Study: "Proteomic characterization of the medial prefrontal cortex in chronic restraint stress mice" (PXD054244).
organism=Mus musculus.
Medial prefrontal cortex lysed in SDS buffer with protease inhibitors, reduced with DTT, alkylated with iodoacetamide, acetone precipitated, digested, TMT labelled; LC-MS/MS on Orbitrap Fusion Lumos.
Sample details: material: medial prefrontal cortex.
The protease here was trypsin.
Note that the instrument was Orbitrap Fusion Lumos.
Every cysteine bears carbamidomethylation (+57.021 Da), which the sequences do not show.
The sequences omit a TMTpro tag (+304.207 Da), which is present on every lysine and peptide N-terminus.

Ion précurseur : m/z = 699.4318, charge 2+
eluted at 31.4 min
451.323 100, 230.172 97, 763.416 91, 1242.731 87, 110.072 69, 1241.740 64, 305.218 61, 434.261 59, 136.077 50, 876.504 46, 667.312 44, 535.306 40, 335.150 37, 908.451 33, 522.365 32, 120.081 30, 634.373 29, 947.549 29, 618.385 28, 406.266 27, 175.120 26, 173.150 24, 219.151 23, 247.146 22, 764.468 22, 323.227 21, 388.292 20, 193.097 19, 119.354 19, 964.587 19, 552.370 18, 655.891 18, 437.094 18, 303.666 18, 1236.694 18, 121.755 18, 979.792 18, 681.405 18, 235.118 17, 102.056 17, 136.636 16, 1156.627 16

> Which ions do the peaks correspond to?
102.06 → imm(E)
305.22 → intact tag
406.27 → a1+
434.26 → b1+
451.32 → y1+
522.37 → y2+
535.31 → b2+
634.37 → b3+
763.42 → b4+
876.50 → b5+
947.55 → b6+
964.59 → y6+

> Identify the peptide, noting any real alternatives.
1. ETVELAK (prob. 95%)